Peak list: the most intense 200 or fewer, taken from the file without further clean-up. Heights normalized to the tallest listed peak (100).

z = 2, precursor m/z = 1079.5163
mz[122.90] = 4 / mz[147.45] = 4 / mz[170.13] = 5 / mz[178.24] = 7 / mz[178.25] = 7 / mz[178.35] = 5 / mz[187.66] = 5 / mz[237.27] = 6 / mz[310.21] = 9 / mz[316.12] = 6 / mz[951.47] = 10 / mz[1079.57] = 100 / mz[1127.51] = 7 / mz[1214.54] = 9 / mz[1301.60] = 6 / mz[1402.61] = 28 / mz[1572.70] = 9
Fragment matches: 1127.51 y11; 1214.54 y12 +S; 1402.61 y14 +TS; 1572.70 y16 +GI; 310.21 b3-H2O
Match: LTLEEGITSSSSSGEETTTTK, probability 0.60; another sequence or form, probability 0.40

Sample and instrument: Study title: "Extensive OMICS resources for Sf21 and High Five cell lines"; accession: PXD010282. Species listed for the study: Spodoptera frugiperda and Trichoplusia ni. Recorded for this sample: strain: High Five; material: cells; extract: tryptic peptides, high pH reversed-phase prefractionated; method: MaxQuant Andromeda peak list, HCD FTMS. The enzyme used for digestion was trypsin. Where isotope peaks gave a fragment's charge, it was converted to its singly charged m/z.